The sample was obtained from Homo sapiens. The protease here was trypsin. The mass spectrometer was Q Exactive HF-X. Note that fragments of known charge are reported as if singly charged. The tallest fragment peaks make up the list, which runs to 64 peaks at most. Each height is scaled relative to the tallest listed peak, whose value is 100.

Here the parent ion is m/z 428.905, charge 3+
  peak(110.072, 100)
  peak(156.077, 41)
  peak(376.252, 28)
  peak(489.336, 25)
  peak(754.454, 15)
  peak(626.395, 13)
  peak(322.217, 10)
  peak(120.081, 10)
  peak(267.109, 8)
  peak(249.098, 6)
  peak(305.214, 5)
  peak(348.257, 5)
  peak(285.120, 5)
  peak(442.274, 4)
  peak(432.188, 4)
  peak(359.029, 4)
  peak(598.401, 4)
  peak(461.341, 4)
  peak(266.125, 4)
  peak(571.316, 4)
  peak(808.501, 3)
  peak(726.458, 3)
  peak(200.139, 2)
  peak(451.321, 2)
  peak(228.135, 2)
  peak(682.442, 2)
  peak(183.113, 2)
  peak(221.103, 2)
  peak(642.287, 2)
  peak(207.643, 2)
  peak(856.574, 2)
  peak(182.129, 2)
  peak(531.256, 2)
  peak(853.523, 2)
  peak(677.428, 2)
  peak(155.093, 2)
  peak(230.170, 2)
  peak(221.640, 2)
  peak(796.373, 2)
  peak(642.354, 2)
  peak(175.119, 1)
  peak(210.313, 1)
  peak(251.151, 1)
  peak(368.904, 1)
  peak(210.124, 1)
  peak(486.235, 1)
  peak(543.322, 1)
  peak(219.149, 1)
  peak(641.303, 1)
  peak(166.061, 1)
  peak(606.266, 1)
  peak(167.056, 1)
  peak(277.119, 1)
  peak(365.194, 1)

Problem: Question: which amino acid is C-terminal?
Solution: H = histidine.

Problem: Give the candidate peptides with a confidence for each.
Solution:
  (+304.21)-ALHQVFEH [secure]

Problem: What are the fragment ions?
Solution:
110.07	imm. H
120.08	imm. F
156.08	y1
200.14	internal QV-CO
228.14	internal QV
251.15	internal LH
266.13	internal HQ
267.11	y2-H2O
277.12	internal FE
285.12	y2
305.21	tag ion
348.26	a1
365.19	internal HQV
376.25	b1
432.19	y3
461.34	a2
489.34	b2
531.26	y4
598.40	a3
626.40	b3
641.30	y5-H2O
642.29	y5-NH3
726.46	a4
754.45	b4
796.37	y6
853.52	b5